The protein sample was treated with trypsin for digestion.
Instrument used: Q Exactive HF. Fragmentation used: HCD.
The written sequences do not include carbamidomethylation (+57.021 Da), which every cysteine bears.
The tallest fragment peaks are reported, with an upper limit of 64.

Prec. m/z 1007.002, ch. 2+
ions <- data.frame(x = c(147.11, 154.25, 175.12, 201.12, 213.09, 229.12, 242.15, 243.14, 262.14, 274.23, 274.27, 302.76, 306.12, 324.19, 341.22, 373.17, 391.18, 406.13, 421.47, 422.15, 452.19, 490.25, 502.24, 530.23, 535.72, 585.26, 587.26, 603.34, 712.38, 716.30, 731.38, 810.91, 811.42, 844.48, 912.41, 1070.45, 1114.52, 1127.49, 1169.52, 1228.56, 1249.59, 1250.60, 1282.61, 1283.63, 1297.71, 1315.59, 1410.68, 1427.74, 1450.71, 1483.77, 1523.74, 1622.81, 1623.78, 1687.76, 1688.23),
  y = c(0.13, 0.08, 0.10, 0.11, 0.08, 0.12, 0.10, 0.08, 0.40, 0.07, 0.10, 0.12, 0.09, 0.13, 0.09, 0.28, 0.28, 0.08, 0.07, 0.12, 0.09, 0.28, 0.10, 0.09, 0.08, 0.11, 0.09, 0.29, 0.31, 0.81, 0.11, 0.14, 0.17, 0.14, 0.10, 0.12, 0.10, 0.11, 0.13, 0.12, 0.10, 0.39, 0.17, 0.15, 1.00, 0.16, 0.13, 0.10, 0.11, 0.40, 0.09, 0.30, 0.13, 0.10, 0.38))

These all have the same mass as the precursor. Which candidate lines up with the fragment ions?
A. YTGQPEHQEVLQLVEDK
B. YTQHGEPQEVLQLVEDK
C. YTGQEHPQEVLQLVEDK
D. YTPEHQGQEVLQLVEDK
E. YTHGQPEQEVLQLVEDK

Candidate B.

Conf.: 99%
Peak annotations: [(147.11, "y1"), (201.12, "internal EV-CO"), (229.12, "internal EV"), (242.15, "internal LQ"), (262.14, "y2"), (341.22, "internal VLQ"), (373.17, "y3-H2O"), (391.18, "y3"), (452.19, "internal QHGE"), (490.25, "y4"), (502.24, "a4"), (530.23, "b4"), (535.72, "b9^2+"), (585.26, "b10^2+"), (587.26, "b5"), (603.34, "y5"), (716.30, "b6"), (731.38, "y6"), (810.91, "y14^2+"), (811.42, "y14^2+ 13C"), (844.48, "y7"), (1070.45, "b9"), (1169.52, "b10"), (1282.61, "b11"), (1297.71, "y11"), (1410.68, "b12"), (1483.77, "y13"), (1523.74, "b13"), (1622.81, "b14")]